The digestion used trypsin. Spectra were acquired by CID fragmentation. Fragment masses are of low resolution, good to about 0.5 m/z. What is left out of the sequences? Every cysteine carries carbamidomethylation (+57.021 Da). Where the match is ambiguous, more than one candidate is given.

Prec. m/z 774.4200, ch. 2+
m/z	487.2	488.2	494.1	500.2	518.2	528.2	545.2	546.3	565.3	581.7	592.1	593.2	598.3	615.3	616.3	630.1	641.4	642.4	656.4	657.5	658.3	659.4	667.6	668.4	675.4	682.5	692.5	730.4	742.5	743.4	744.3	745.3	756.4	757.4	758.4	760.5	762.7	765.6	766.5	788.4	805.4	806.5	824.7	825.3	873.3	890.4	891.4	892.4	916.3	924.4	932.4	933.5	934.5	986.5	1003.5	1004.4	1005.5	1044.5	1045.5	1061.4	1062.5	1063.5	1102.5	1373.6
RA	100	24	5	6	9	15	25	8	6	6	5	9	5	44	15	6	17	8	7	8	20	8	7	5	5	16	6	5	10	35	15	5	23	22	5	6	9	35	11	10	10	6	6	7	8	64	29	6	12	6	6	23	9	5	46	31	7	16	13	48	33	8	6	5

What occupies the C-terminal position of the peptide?
Arginine, written R.

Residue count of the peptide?
Its length is 13 residues.

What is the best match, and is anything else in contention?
{"LAFNVIFQQPSQR": "secure, 99%"}

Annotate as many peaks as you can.
y4 at 487.2, y5 at 615.3, y6 at 743.4, y7 at 890.4, y8 at 1003.5, y9 at 1102.5, y11^2 at 682.5, b5 at 545.2, b6 at 658.3, b7 at 805.4, b8 at 933.5, b9 at 1061.4, b12 at 1373.6, y5-NH3 at 598.3, y7-NH3 at 873.3, y8-NH3 at 986.5, b5-NH3 at 528.2, b6-NH3 at 641.4, b7-NH3 at 788.4, b9-NH3 at 1044.5, precursor-H2O^2 at 765.6, y4 isotope at 488.2, b5 isotope at 546.3, y5 isotope at 616.3, b6-NH3 isotope at 642.4, b6 isotope at 659.4, y6 isotope at 744.3, b7 isotope at 806.5, y7 isotope at 891.4, b8 isotope at 934.5, y8 isotope at 1004.4, b9-NH3 isotope at 1045.5, b9 isotope at 1062.5

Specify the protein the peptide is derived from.
Protein FAM73B (A0A8W8KT91), residues 294 to 306.

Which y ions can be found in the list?
y4, y5, y6, y7, y8, y9 and y11.

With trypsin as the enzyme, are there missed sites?
Missed sites: 0.

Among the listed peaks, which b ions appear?
b5, b6, b7, b8, b9 and b12.